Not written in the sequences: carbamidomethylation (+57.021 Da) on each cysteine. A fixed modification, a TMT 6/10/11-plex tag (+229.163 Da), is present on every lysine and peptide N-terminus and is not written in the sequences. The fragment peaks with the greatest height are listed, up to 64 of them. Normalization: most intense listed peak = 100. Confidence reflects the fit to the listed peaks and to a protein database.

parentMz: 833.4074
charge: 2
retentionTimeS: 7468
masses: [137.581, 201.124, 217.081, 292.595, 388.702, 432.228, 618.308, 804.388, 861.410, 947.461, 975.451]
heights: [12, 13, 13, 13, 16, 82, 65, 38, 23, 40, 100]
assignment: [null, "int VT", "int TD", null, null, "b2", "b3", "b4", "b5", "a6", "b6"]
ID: SDWWGNLVTDLM
Match confidence: 0.90
Modified residues: only the fixed ones
Elemental formula: C73[13C]4H113N16[15N]O22S
Error: -4.1 ppm
Explained intensity: 90%
Cleavages seen: 5 of 11
Measured neutral mass: 1664.800 Da
Termini: one end was not made by the enzyme

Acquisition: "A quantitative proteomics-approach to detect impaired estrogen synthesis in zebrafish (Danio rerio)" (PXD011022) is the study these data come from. In terms of species, the sample is from Danio rerio. Sample details: material: liver; time: 21 days exposure. The proteins were cleaved with trypsin. Measurements were performed with Q Exactive as the instrument.